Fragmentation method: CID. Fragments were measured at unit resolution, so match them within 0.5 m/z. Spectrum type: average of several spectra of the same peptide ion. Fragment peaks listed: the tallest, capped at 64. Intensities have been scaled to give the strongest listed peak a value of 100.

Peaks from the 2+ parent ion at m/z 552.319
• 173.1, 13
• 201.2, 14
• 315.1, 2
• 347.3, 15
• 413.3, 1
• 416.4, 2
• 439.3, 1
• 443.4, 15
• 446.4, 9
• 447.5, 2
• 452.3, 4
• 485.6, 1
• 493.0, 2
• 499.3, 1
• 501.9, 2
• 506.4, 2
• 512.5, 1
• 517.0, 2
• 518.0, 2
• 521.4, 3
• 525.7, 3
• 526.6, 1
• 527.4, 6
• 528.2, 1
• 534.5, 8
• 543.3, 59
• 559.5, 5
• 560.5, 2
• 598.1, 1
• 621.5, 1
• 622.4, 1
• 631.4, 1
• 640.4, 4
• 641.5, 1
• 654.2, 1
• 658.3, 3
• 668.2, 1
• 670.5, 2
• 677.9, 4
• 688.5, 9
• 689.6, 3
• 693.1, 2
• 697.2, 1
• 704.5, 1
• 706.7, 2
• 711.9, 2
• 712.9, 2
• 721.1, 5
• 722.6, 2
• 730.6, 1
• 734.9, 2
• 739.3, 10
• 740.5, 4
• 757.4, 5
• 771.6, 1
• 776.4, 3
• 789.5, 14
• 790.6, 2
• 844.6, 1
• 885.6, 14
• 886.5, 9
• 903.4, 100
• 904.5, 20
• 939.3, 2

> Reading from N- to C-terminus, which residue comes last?
It is lysine (K).

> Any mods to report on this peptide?
None to report.

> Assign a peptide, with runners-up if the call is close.
TVNTELVSLK
Assignment confidence: 99%
Runners-up: none

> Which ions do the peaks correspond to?
347.3 y3
446.4 y4
559.5 y5
688.5 y6
789.5 y7
903.4 y8
452.3 y8^2+
201.2 b2
658.3 b6
757.4 b7
670.5 y6-H2O
885.6 y8-H2O
443.4 y8-H2O^2+
493.0 y9-H2O^2+
527.4 b5-H2O
640.4 b6-H2O
173.1 a2
543.3 p-H2O^2+
447.5 y4 isotope
560.5 y5 isotope
641.5 b6-H2O isotope
689.6 y6 isotope
790.6 y7 isotope
886.5 y8-H2O isotope
904.5 y8 isotope